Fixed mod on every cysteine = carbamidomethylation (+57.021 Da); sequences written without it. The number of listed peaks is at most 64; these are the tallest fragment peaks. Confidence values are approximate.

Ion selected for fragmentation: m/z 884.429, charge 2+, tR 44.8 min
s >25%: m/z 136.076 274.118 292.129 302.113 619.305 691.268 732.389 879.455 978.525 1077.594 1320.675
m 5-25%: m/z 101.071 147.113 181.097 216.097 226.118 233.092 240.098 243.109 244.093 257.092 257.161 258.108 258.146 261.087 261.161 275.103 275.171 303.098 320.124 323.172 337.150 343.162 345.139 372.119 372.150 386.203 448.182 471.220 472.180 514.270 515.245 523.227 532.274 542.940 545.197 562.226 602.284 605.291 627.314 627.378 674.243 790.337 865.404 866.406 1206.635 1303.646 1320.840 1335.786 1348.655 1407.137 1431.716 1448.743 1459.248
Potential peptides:
* (ac)-NYQNEVVFLSQEQK [0.65]
Measured neutral mass: 1766.843 Da
Ion assignments: y1 = 147.11, y2 = 275.17, y4 = 532.27, y5 = 619.31, y6 = 732.39, y7 = 879.46, y8 = 978.53, y9 = 1077.59, y10 = 1206.64, y11 = 1320.68, y12 = 1448.74, b2 = 320.12, b3 = 448.18, b4 = 562.23, b5 = 691.27, b6 = 790.34, y2-H2O = 257.16, y2-NH3 = 258.15, y3-H2O = 386.20, y4-NH3 = 515.25, y5-NH3 = 602.28, y11-NH3 = 1303.65, y12-NH3 = 1431.72, b2-H2O = 302.11, b2-NH3 = 303.10, b4-NH3 = 545.20, b5-NH3 = 674.24, a2 = 292.13, int(SQ) = 216.10, int(QE-H2O) = 240.10, int(QN) = 243.11, int(NE) = 244.09, int(QE) = 258.11, int(FL) = 261.16, int(NEV) = 343.16, int(SQE) = 345.14, int(QNE) = 372.15, int(QNEV) = 471.22, Q immonium = 101.07, Y immonium = 136.08

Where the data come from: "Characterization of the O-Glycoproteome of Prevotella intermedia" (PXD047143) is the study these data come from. The origin of the sample is Prevotella intermedia ATCC 25611 = DSM 20706. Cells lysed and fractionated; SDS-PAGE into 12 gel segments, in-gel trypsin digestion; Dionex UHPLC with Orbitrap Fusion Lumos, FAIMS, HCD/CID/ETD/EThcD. Sample details: strain: ATCC 25611. The enzyme used for digestion was trypsin. The peptides were measured on Orbitrap Fusion Lumos.